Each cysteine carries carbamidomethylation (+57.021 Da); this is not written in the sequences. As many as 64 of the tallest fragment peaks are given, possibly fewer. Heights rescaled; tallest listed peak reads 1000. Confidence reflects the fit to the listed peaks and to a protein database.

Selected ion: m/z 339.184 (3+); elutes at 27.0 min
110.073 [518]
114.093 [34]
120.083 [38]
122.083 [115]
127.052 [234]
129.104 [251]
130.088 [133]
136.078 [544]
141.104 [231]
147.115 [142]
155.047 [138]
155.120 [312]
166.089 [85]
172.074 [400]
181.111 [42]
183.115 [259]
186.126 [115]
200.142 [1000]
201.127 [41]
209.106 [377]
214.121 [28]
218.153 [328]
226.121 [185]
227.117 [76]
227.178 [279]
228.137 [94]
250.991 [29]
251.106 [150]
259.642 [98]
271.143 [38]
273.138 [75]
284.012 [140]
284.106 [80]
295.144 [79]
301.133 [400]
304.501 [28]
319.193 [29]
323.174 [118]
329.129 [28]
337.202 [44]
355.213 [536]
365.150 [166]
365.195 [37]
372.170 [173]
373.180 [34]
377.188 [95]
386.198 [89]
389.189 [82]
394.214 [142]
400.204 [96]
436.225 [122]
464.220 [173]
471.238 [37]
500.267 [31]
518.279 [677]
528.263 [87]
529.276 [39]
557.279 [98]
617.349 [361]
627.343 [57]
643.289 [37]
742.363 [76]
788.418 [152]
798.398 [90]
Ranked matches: {"NIGNVYHAK": "80%", "NLGNVYHAK": "15%"}
Matched peaks for the leading candidate:
a2 200.142
y4 518.279
imm Y 136.078
y3 355.213
imm H 110.073
internal GN 172.074
internal YH 301.133
internal HA 209.106
y5 617.349
y2 218.153
y1-H2O 129.104
internal YHA 372.170
y7 788.418
y1 147.115
y1-NH3 130.088
internal NV-CO 186.126
y4++ 259.642
internal VYH 400.204
internal NVY 377.188
b2 228.137
b7 798.398
y7-NH3++ 386.198
internal YH-CO 273.138
y3-H2O 337.202
internal HA-CO 181.111
y2-NH3 201.127
internal GNV 271.143
internal VYHA 471.238
y4-H2O 500.267
internal NV 214.121

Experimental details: The sample was prepared from Homo sapiens. Spectra were acquired by HCD fragmentation.